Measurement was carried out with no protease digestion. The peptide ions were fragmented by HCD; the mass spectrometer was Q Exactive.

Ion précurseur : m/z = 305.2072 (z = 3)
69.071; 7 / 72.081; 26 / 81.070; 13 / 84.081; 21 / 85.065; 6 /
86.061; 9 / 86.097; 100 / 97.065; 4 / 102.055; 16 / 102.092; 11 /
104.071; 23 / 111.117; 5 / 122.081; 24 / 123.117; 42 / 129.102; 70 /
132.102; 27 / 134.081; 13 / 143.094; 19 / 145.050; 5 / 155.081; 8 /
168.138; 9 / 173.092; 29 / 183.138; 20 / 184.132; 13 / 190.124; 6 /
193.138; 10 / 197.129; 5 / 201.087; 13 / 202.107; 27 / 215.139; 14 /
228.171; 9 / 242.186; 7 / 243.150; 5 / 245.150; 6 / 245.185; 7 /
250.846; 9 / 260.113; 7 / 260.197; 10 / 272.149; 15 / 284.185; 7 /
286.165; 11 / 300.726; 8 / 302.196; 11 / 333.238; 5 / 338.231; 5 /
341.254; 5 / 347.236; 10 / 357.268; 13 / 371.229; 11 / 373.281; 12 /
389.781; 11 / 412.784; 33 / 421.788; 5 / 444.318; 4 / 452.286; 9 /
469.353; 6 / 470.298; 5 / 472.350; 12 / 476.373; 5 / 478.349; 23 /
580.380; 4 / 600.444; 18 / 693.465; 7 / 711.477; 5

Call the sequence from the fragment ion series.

Precursor at m/z 305.2072 and 3+, hence neutral mass 912.600 Da.

Starting from water plus a proton (19.018), the y series reads from the C-terminus:
y1 132.102: +113.084 = L/I
y2 245.185: +113.083 = L/I
y3 373.281: +128.096 = K
y4 472.350: +99.069 = V
y5 600.444: +128.094 = K
What remains between the final y ion and the whole peptide (MH+)? 313.16 = a stretch of undetermined residues

The steps fix [313.16]KVKLL, where a mass stands for residues that they leave open. I and L are not distinguished.

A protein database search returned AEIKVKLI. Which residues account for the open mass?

AEI accounts for the 313.16 gap (calc. 313.164).
Total: 912.601 Da calculated, 912.600 Da from the precursor.

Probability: 99%
Ion assignments:
mz,ion
86.097,immonium L/I
412.784,y7-H2O 2+
173.092,a2
132.102,y1
72.081,immonium V
84.081,immonium K-NH3
600.444,y5
102.055,immonium E
201.087,b2
357.268,y6 2+
472.350,y4
373.281,y3
371.229,internal-EIK
300.726,y5 2+
245.185,y2
469.353,internal-IKVK
421.788,y7 2+
341.254,internal-IKV
470.298,internal-EIKV